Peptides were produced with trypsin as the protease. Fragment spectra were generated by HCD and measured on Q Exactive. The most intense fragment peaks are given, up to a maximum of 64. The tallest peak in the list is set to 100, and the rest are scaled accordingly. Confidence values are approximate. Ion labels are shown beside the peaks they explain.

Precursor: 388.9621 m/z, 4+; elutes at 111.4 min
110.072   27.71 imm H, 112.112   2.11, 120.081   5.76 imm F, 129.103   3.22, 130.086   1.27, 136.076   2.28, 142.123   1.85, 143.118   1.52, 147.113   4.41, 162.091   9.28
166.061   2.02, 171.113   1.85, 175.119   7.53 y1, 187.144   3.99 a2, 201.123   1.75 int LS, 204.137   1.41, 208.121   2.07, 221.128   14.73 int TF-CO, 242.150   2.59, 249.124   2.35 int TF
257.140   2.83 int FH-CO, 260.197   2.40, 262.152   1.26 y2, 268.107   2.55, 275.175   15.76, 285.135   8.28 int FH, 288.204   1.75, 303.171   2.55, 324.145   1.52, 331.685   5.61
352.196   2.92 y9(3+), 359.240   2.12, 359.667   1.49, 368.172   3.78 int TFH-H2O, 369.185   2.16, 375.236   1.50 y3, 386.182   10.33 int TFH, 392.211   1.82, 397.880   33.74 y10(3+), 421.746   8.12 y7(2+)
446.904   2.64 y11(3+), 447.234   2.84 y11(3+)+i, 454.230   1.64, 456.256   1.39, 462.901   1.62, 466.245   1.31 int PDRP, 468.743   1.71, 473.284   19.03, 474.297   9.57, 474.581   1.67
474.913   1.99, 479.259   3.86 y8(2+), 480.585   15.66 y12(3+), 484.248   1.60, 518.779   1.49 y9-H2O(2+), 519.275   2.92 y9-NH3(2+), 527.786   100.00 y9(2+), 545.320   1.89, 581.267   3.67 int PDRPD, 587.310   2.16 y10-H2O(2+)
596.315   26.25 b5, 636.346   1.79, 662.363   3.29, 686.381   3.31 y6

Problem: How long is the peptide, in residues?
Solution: Its length is 13 residues.

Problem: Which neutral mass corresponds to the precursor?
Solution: 1551.819 Da = 4 × (m/z − 1.00728).

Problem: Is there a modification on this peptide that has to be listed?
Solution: No, there is none to report.

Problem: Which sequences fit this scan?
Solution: ITFHPDRPDVLSR - very high

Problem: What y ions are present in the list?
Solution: y1, y2, y3, y6, y7, y8, y9, y10, y11 and y12.